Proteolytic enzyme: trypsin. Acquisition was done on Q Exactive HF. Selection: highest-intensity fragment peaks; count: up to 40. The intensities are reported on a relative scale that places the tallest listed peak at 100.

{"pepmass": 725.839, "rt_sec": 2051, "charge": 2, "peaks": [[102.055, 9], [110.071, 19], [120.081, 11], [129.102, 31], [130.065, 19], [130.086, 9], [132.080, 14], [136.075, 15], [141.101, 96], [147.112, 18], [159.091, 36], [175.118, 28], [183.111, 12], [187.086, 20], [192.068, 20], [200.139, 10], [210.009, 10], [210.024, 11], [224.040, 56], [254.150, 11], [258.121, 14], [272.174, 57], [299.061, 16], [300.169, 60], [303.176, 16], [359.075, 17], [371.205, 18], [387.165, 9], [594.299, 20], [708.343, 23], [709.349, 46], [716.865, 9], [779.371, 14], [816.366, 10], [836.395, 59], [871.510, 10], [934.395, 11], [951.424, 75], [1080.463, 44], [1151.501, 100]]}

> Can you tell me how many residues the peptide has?
Residues: 14.

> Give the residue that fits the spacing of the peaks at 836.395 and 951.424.
Peak-to-peak difference 115.029; matches asparagine (N) with deamidation, residue mass 115.027.

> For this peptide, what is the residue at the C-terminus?
Arginine (R).

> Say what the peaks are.
immonium E 102.055
immonium F 120.081
immonium W 159.091
y1+ 175.118
int(WA) 258.121
a2+ 272.174
b2+ 300.169
b3+ 371.205
int(WAE) 387.165
y6+ 594.299
y7+ 708.343
y8+ 779.371
y9+ 836.395
y10-NH3+ 934.395
y10+ 951.424
y11+ 1080.463
y12+ 1151.501

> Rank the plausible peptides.
1. IWAEN[Deamidated]GANGGASFR, near certain, 99%

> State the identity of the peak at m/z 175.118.
The ion at m/z 175.118 is y1+, corresponding to the last residue (R), charge 1+.

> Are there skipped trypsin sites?
Missed cleavages: none.

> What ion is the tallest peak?
m/z 1151.501 is due to y12+, that is, the last 12 residues (AENGANGGASFR), charge 1+.

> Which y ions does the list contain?
y1, y6, y7, y8, y9, y10, y11 and y12.